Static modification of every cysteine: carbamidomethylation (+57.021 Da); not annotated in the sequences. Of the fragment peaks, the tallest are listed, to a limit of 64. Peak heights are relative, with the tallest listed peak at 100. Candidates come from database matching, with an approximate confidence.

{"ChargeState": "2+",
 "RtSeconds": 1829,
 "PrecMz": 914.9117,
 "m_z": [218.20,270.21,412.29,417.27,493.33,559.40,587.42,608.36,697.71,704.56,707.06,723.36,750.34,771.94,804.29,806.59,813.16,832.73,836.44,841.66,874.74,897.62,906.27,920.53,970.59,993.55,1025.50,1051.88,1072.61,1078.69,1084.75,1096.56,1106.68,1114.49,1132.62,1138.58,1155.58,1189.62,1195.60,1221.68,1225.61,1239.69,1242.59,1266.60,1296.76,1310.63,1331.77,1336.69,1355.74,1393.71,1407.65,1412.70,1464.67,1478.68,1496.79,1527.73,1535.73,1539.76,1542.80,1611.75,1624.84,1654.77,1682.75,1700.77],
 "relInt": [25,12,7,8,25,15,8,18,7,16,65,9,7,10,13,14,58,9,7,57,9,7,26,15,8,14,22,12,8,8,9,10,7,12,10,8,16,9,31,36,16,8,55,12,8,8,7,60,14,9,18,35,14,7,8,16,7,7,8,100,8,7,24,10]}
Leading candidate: FGPDGISYRLDDCDAK (prob. 0.99)
Calculated mass: 1827.8098 Da
Precursor error: -0.5 ppm
Measured neutral mass: 1827.809 Da
Order not fixed by the main ion series: Y8-R9
Peak assignments: 1611.75 [b(14)+], 707.06 [y(12)++], 1336.69 [b(12)+], 813.16 [y(14)++], 841.66 [y(15)++], 1242.59 [y(10)+], 1221.68 [b(11)+], 1412.70 [y(12)+], 906.27 [p-H2O++], 218.20 [y(2)+], 493.33 [y(4)+], 1682.75 [b(15)+], 608.36 [y(5)+], 1527.73 [y(13)+], 1225.61 [y(10)-NH3+], 1155.58 [y(9)+], 559.40 [a(6)+], 993.55 [b(9)+], 806.59 [b(14)++], 1355.74 [y(11)+], 723.36 [y(6)+], 417.27 [b(4)+], 1138.58 [y(9)-NH3+], 1496.79 [b(13)+], 587.42 [b(6)+], 1624.84 [y(14)+], 836.44 [y(7)+], 1478.68 [b(13)-H2O+], 1106.68 [b(10)+], 1654.77 [a(15)+]

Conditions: Sample details: run type: fraction series; organism: Candidatus Nanohaloarchaeum antarcticus with Halorubrum lacusprofundi (enrichment co-culture); material: cells (whole cell protein extract); extract: SDS-PAGE gel slice, in-gel trypsin digest; fraction: gel slice 52-95 kDa. Proteins were cut into peptides with trypsin. MS/MS acquired on Orbitrap Fusion Lumos. Fragment masses are of low resolution, good to about 0.5 m/z.